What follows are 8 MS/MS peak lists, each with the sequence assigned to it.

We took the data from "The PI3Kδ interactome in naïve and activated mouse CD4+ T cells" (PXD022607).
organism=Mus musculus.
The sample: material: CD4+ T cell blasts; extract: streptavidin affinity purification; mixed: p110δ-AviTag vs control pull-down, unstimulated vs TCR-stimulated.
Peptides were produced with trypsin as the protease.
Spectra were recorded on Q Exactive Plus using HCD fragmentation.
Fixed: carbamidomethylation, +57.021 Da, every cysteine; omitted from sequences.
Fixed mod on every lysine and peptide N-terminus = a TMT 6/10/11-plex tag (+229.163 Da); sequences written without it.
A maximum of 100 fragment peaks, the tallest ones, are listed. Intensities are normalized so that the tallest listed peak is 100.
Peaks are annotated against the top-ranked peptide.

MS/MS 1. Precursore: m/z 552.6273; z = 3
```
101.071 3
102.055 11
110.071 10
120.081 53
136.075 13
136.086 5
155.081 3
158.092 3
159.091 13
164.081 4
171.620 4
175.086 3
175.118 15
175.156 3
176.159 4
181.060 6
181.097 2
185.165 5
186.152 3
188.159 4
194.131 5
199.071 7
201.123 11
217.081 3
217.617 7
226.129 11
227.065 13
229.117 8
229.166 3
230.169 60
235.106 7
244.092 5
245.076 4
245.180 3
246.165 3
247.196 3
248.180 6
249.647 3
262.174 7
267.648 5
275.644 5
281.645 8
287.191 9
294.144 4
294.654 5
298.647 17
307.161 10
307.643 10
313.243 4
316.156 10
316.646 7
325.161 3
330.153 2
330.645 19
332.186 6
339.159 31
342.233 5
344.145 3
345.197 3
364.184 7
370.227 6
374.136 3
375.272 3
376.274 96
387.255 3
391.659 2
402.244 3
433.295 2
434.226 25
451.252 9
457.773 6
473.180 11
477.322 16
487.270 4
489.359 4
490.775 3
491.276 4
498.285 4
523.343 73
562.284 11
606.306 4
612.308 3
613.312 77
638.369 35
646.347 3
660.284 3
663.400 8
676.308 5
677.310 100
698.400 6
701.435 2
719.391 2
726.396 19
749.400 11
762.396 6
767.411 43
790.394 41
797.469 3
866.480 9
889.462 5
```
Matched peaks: 376.274 is y1; 523.343 is y2; 262.174 is y2²⁺; 638.369 is y3; 767.411 is y4; 866.480 is y5; 287.191 is b1; 434.226 is b2; 562.284 is b3; 677.310 is b4; 790.394 is b5; 889.462 is b6; 749.400 is y4-H2O; 370.227 is b2-CH4SO; 498.285 is b3-CH4SO; 613.312 is b4-CH4SO; 660.284 is b4-NH3; 726.396 is b5-CH4SO; 762.396 is a5; 201.123 is int. DL-CO; 217.081 is int. ED-CO; 227.065 is int. ED-H2O; 229.117 is int. DL; 244.092 is int. QD; 245.076 is int. ED; 344.145 is int. VED; 101.071 is imm. Q; 102.055 is imm. E; 120.081 is imm. F; 230.169 is tag ion
Best hit: GM[Oxidation]QDLVEDFK
Confidence: 0.99
Molecular formula: C67[13C]8H120N14[15N]2O23S; Order not shown by the fragments: none

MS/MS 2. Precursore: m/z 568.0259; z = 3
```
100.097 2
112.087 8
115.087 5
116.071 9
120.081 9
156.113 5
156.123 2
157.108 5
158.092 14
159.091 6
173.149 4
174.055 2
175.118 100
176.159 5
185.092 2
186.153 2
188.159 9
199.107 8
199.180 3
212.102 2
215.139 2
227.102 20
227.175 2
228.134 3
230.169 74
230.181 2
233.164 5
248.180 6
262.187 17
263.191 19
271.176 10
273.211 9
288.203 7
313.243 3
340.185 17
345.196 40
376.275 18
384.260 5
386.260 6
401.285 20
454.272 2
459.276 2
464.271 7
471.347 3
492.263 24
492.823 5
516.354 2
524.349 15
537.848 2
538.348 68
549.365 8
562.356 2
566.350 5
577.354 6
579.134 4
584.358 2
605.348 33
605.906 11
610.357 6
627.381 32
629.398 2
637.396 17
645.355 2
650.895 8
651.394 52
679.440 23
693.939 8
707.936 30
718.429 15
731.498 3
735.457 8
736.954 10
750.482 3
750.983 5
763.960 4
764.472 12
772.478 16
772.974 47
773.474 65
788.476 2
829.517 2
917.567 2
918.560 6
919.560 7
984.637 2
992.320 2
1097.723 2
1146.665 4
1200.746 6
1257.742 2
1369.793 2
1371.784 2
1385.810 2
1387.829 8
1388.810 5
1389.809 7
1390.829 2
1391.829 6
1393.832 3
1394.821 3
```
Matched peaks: 175.118 is y1; 288.203 is y2; 401.285 is y3; 627.381 is y5; 984.637 is y6; 492.823 is y6²⁺; 1097.723 is y7; 549.365 is y7²⁺; 605.906 is y8²⁺; 679.440 is y9²⁺; 345.196 is b1; 492.263 is b2; 605.348 is b3; 718.429 is b4; 538.348 is b5²⁺; 651.394 is b7²⁺; 707.936 is b8²⁺; 764.472 is b9²⁺; 157.108 is y1-H2O; 158.092 is y1-NH3; 271.176 is y2-NH3; 384.260 is y3-NH3; 610.357 is y5-NH3; 464.271 is a2; 577.354 is a3; 199.107 is int. PE-CO; 199.180 is int. LL-CO; 227.102 is int. PE; 227.175 is int. LL; 340.185 is int. PEL; 471.347 is int. LK; 566.350 is int. KPE-H2O; 584.358 is int. KPE; 731.498 is int. FLLK; 112.087 is imm. R-NH3; 120.081 is imm. F; 230.169 is tag ion
Best hit: DFLLKPELLR
Confidence: 0.99
Molecular formula: C75[13C]8H138N16[15N]2O19; Order not shown by the fragments: P6-E7

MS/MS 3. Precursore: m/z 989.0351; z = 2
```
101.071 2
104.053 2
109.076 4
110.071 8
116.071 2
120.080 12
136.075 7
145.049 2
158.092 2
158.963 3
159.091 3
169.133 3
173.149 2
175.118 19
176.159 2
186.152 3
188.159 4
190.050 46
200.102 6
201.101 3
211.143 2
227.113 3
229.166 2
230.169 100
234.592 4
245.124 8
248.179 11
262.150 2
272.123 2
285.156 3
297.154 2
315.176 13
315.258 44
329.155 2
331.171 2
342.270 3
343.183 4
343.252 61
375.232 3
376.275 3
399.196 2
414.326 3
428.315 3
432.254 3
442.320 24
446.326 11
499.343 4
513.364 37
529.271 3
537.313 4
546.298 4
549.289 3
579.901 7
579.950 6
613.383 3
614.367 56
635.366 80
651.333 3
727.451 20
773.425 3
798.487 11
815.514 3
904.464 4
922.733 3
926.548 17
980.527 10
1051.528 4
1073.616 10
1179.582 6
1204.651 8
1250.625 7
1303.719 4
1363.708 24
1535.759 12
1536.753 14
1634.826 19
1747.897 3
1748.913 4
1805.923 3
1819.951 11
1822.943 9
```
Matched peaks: 175.118 is y1; 262.150 is y2; 375.232 is y3; 432.254 is y4; 546.298 is y5; 773.425 is y7; 904.464 is y8; 1051.528 is y9; 1179.582 is y10; 1250.625 is y11; 1363.708 is y12; 1535.759 is y14; 1634.826 is y15; 343.252 is b1; 442.320 is b2; 499.343 is b3; 614.367 is b4; 727.451 is b5; 798.487 is b6; 926.548 is b7; 1073.616 is b8; 1204.651 is b9; 1303.719 is b10; 158.092 is y1-NH3; 245.124 is y2-NH3; 529.271 is y5-NH3; 315.258 is a1; 414.326 is a2; 980.527 is parent-NH3²⁺; 200.102 is int. AQ; 272.123 is int. VGD; 285.156 is int. NGL; 399.196 is int. VQNG; 101.071 is imm. Q; 104.053 is imm. M; 120.080 is imm. F; 230.169 is tag ion; 1536.753 is y14 M+1
Best hit: IVGDLAQFMVQNGLSR
Confidence: 0.99
Molecular formula: C84[13C]4H146N23[15N]O25S; Order not shown by the fragments: none

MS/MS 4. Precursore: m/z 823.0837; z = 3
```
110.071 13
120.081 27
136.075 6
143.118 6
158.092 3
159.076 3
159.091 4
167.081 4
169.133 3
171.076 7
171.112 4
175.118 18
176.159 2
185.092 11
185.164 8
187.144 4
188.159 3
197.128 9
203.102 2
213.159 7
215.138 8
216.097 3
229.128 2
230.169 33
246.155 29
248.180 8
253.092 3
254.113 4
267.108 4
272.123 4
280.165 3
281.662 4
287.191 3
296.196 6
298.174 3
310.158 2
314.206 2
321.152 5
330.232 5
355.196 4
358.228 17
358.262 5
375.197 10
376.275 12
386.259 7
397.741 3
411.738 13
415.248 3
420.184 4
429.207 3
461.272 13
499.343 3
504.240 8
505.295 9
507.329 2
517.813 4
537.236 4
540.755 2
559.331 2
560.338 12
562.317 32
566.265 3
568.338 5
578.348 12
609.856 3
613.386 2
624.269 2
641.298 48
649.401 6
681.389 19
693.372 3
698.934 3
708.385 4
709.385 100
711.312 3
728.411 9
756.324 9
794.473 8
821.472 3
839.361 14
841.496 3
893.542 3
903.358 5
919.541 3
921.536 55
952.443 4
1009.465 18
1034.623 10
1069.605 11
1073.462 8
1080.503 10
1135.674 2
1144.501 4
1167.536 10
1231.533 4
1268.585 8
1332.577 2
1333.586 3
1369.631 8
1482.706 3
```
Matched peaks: 175.118 is y1; 246.155 is y2; 375.197 is y3; 504.240 is y4; 641.298 is y5; 321.152 is y5²⁺; 756.324 is y6; 903.358 is y7; 1073.462 is y9; 537.236 is y9²⁺; 1144.501 is y10; 1231.533 is y11; 1332.577 is y12; 358.228 is b1; 505.295 is b2; 562.317 is b3; 709.385 is b4; 921.536 is b6; 1034.623 is b7; 1135.674 is b8; 158.092 is y1-NH3; 229.128 is y2-NH3; 624.269 is y5-NH3; 839.361 is y7-CH4SO; 952.443 is y8-CH4SO; 1009.465 is y9-CH4SO; 1080.503 is y10-CH4SO; 1167.536 is y11-CH4SO; 1268.585 is y12-CH4SO; 1369.631 is y13-CH4SO; 1482.706 is y14-CH4SO; 330.232 is a1; 681.389 is a4; 893.542 is a6; 143.118 is int. GI-CO; 159.076 is int. SA; 171.112 is int. GI; 185.092 is int. TT-H2O; 185.164 is int. IV-CO; 187.144 is int. LT-CO; 197.128 is int. LT-H2O; 203.102 is int. TT; 213.159 is int. IV; 215.138 is int. LT; 216.097 is int. SAG; 253.092 is int. DH; 267.108 is int. HE; 296.196 is int. VLT-H2O; 314.206 is int. VLT; 110.071 is imm. H; 120.081 is imm. F; 230.169 is tag ion; 1333.586 is y12 M+1
Best hit: QFGFIVLTTSAGIM[Oxidation]DHEEAR
Confidence: 0.99
Molecular formula: C106[13C]4H172N27[15N]O34S; Order not shown by the fragments: I5-V6, G12-I13

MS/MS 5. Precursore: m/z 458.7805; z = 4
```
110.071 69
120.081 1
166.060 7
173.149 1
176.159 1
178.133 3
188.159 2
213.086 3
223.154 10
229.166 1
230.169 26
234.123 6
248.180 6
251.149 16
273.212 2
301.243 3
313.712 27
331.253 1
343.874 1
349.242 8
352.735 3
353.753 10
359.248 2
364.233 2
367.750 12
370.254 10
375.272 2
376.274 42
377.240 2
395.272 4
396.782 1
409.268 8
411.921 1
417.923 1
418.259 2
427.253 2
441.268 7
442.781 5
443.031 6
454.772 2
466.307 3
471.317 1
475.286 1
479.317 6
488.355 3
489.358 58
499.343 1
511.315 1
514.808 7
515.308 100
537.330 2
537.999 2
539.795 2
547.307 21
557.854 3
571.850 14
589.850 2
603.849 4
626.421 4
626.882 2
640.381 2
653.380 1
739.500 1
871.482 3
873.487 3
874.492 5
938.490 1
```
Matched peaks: 376.274 is y1; 489.358 is y2; 626.421 is y3; 313.712 is y3²⁺; 739.500 is y4; 370.254 is y4²⁺; 377.240 is b1; 367.750 is b2²⁺; 441.268 is b3²⁺; 547.307 is b5²⁺; 603.849 is b6²⁺; 359.248 is y1-NH3; 349.242 is a1; 442.781 is parent-CH4SO⁴⁺; 213.086 is int. PD; 223.154 is int. LH-CO; 251.149 is int. LH; 364.233 is int. LHL; 110.071 is imm. H; 120.081 is imm. F; 230.169 is tag ion; 443.031 is parent-CH4SO⁴⁺ M+1
Best hit: FKM[Oxidation]PDLHLK
Confidence: 0.99
Molecular formula: C77[13C]12H145N16[15N]3O19S; Order not shown by the fragments: P4-D5

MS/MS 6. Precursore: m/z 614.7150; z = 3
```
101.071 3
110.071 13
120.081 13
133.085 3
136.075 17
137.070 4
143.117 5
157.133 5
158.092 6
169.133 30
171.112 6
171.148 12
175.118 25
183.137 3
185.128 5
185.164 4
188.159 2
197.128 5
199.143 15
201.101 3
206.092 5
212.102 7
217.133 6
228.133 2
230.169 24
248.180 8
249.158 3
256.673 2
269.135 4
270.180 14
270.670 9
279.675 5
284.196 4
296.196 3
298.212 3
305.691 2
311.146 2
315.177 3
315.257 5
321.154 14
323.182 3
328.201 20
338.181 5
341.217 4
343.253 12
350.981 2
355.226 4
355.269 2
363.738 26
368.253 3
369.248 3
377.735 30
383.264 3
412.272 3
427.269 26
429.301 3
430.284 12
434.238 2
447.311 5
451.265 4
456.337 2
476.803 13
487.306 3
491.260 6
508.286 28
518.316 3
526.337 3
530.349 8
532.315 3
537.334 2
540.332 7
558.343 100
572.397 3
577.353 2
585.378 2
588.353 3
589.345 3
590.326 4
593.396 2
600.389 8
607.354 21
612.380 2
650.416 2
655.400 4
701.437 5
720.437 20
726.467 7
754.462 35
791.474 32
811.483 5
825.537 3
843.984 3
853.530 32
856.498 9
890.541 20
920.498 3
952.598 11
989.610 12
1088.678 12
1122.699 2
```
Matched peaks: 175.118 is y1; 338.181 is y2; 451.265 is y3; 508.286 is y4; 607.354 is y5; 720.437 is y6; 791.474 is y7; 890.541 is y8; 989.610 is y9; 1088.678 is y10; 343.253 is b1; 430.284 is b2; 558.343 is b3; 655.400 is b4; 754.462 is b5; 853.530 is b6; 952.598 is b7; 1122.699 is b9; 158.092 is y1-NH3; 321.154 is y2-NH3; 434.238 is y3-NH3; 491.260 is y4-NH3; 590.326 is y5-NH3; 412.272 is b2-H2O; 540.332 is b3-H2O; 315.257 is a1; 530.349 is a3; 726.467 is a5; 825.537 is a6; 143.117 is int. VA-CO; 157.133 is int. AI-CO; 169.133 is int. PV-CO; 171.112 is int. VA; 171.148 is int. VV-CO; 185.128 is int. AI; 197.128 is int. PV; 199.143 is int. VV; 270.180 is int. VVA; 284.196 is int. VAI; 296.196 is int. PVV; 298.212 is int. VVV; 341.217 is int. AIVG; 369.248 is int. VVVA; 383.264 is int. VVAI; 101.071 is imm. Q; 136.075 is imm. Y; 230.169 is tag ion
Best hit: ISQPVVVVAIVGLYR
Confidence: 0.99
Molecular formula: C84[13C]4H149N20[15N]O21; Order not shown by the fragments: none

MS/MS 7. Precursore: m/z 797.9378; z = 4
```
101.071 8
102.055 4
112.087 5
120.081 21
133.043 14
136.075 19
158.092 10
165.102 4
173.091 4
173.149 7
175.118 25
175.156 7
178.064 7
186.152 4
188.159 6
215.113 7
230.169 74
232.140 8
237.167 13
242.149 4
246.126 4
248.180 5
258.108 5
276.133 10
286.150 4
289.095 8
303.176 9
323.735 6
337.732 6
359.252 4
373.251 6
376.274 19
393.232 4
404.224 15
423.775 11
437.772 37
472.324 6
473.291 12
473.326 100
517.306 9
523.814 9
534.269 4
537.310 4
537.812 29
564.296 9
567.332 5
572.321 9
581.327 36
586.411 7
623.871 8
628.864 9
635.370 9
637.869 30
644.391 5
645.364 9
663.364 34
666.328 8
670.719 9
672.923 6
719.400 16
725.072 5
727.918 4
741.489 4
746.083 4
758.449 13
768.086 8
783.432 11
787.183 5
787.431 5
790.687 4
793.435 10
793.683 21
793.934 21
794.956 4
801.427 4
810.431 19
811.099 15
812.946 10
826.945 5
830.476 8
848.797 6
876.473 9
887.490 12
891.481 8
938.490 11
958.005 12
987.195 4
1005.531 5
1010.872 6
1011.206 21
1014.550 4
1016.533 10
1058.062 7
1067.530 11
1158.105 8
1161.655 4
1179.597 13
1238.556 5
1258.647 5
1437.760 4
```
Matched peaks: 175.118 is y1; 232.140 is y2; 303.176 is y3; 404.224 is y4; 517.306 is y5; 645.364 is y6; 758.449 is y7; 887.490 is y8; 1016.533 is y9; 1179.597 is y10; 876.473 is y13²⁺; 958.005 is y14²⁺; 1014.550 is y15²⁺; 1058.062 is y16²⁺; 1158.105 is y18²⁺; 337.732 is b2²⁺; 373.251 is b3²⁺; 437.772 is b4²⁺; 473.291 is b5²⁺; 537.812 is b6²⁺; 1161.655 is b7; 581.327 is b7²⁺; 637.869 is b8²⁺; 719.400 is b9²⁺; 783.432 is b10²⁺; 826.945 is b11²⁺; 670.719 is b12³⁺; 725.072 is b13³⁺; 768.086 is b14³⁺; 811.099 is b15³⁺; 848.797 is b16³⁺; 891.481 is b17³⁺; 158.092 is y1-NH3; 215.113 is y2-NH3; 286.150 is y3-NH3; 572.321 is b7-H2O²⁺; 628.864 is b8-H2O²⁺; 793.435 is parent-H2O⁴⁺; 793.683 is parent-NH3⁴⁺; 173.091 is int. TA; 242.149 is int. LQ; 101.071 is imm. Q; 102.055 is imm. E; 112.087 is imm. R-NH3; 136.075 is imm. Y; 230.169 is tag ion; 793.934 is parent-NH3⁴⁺ M+1
Best hit: SKAEAESLYQSKYEELQITAGR
Confidence: 0.99
Molecular formula: C132[13C]12H233N32[15N]3O45; Order not shown by the fragments: S1-K2

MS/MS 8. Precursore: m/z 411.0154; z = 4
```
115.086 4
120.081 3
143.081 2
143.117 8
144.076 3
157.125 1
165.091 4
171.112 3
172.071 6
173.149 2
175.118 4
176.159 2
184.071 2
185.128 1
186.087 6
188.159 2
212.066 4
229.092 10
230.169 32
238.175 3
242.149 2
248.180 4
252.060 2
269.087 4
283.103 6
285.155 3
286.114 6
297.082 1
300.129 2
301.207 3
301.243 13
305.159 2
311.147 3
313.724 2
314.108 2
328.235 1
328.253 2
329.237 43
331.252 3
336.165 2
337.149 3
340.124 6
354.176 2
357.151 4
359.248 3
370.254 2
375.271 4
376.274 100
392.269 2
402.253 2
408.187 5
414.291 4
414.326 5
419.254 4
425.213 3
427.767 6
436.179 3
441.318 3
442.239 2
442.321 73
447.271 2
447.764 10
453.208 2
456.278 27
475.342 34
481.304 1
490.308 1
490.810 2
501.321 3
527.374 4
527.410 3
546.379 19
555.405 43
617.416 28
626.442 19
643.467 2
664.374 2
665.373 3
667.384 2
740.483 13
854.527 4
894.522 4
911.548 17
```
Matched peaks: 376.274 is y1; 475.342 is y2; 238.175 is y2²⁺; 546.379 is y3; 617.416 is y4; 329.237 is b1; 442.321 is b2; 555.405 is b3; 626.442 is b4; 740.483 is b5; 854.527 is b6; 911.548 is b7; 359.248 is y1-NH3; 894.522 is b7-NH3; 301.243 is a1; 414.326 is a2; 527.410 is a3; 115.086 is int. AA-CO; 143.081 is int. AA; 143.117 is int. GI-CO; 144.076 is int. NG-CO; 171.112 is int. GI; 172.071 is int. NG; 185.128 is int. IA; 186.087 is int. AN; 229.092 is int. NN; 242.149 is int. GIA; 285.155 is int. NGI; 286.114 is int. NNG; 300.129 is int. ANN; 357.151 is int. ANNG; 230.169 is tag ion
Best hit: VLIANNGIAAVK
Confidence: 0.99
Molecular formula: C69[13C]8H135N17[15N]2O19; Order not shown by the fragments: none